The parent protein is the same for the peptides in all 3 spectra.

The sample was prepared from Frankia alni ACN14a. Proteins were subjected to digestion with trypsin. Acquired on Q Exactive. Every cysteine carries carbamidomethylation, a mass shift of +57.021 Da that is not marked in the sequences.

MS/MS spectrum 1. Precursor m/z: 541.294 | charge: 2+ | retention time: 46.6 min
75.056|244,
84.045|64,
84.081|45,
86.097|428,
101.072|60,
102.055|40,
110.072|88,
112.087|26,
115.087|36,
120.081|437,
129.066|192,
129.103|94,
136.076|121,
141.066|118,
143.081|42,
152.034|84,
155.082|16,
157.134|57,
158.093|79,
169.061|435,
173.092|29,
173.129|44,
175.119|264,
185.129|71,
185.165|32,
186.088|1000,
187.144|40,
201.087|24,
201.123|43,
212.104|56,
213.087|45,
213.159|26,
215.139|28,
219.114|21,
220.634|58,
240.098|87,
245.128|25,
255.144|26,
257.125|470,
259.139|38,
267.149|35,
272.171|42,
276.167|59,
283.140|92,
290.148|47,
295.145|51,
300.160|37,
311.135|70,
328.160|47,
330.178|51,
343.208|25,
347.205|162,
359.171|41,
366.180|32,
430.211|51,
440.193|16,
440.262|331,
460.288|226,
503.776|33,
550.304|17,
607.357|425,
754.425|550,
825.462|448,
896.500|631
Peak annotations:
ion	m/z
y1+	175.119
y2+	276.167
y3+	347.205
y4+	460.288
y5+	607.357
y6+	754.425
y7+	825.462
y8+	896.500
b2+	186.088
b3+	257.125
b4+	328.160
y2-NH3+	259.139
y3-NH3+	330.178
y9-H2O++	503.776
b2-NH3+	169.061
b3-NH3+	240.098
b4-NH3+	311.135
a2+	158.093
internal-AA-CO	115.087
internal-AA	143.081
internal-AT-H2O	155.082
internal-LA-CO	157.134
internal-AT	173.092
internal-LA	185.129
internal-AF	219.114
internal-FF-CO	267.149
internal-AAF	290.148
internal-FF	295.145
internal-AFF	366.180
immonium Q-NH3	84.045
immonium L/I	86.097
immonium Q	101.072
immonium R-NH3	112.087
immonium F	120.081
ID: GQAAFFLATR (confidence 0.99)

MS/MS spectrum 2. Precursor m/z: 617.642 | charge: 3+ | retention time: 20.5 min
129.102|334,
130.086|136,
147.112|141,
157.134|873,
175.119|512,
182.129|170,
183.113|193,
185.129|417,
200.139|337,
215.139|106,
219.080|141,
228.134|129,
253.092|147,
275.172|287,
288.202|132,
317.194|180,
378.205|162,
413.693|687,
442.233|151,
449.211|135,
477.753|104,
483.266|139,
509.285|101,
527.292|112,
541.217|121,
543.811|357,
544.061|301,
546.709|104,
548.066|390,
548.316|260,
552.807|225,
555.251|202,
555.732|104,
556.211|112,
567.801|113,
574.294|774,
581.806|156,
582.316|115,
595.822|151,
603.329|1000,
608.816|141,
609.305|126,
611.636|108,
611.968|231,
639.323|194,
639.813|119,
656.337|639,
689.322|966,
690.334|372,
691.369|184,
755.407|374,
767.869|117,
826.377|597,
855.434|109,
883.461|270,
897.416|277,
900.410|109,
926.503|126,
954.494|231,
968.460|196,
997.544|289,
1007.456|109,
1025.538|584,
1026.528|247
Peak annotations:
ion	m/z
y1+	175.119
y3+	317.194
y6+	574.294
y7+	689.322
y8+	826.377
y8++	413.693
y9+	897.416
y9++	449.211
y10+	968.460
b5+	527.292
b6+	656.337
b7+	755.407
b7++	378.205
b8+	883.461
b8++	442.233
b9+	954.494
b9++	477.753
b10+	1025.538
b11++	581.806
b12++	639.323
b15++	767.869
b5-H2O+	509.285
a9+	926.503
a10+	997.544
p-H2O+++	611.636
p-NH3+++	611.968
internal-LA-CO	157.134
internal-LA	185.129
internal-VQ-CO	200.139
internal-VQ	228.134
internal-HD	253.092
ID: GRELAEVQAAHDGAEAAR (confidence 0.99)

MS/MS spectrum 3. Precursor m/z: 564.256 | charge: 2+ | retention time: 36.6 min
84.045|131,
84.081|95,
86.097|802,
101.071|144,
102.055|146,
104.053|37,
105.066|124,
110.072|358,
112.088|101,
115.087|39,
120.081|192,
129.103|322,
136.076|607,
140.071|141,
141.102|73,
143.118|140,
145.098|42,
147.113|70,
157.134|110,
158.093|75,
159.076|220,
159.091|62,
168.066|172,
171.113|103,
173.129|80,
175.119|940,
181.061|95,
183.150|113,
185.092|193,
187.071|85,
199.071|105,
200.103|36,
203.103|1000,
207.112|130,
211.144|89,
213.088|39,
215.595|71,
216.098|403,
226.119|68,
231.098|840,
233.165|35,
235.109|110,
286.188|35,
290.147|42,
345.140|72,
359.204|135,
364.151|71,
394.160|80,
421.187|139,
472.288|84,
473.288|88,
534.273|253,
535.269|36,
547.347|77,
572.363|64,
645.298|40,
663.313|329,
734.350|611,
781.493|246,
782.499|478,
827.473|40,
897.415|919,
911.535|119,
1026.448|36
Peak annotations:
ion	m/z
y1+	175.119
y2+	290.147
y3+	421.187
y4+	534.273
y5+	663.313
y6+	734.350
y7+	897.415
y8+	1026.448
b2+	231.098
b3+	394.160
y1-NH3+	158.093
y5-H2O+	645.298
b2-H2O+	213.088
a2+	203.103
internal-YA-CO	207.112
internal-YA	235.109
internal-EYA	364.151
immonium E-H2O	84.045
immonium L/I	86.097
immonium E	102.055
immonium M	104.053
immonium R-NH3	112.088
immonium Y	136.076
ID: TEYAELMDR (confidence 0.99)
Probably mixed in: SQEPLVLPSR (2+, m/z 563.32): b2+ 216.098, b3+ 345.140, y3+ 359.204, y4+ 472.288, y7+ 781.493

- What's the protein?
  NAD(+) kinase (FRAAL0513, Q0RTB3).

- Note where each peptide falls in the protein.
  TEYAELMDR (14-22), GQAAFFLATR (27-36), GRELAEVQAAHDGAEAAR (37-54).

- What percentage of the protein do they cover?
  Coverage by residue: 37 of 307 (12%).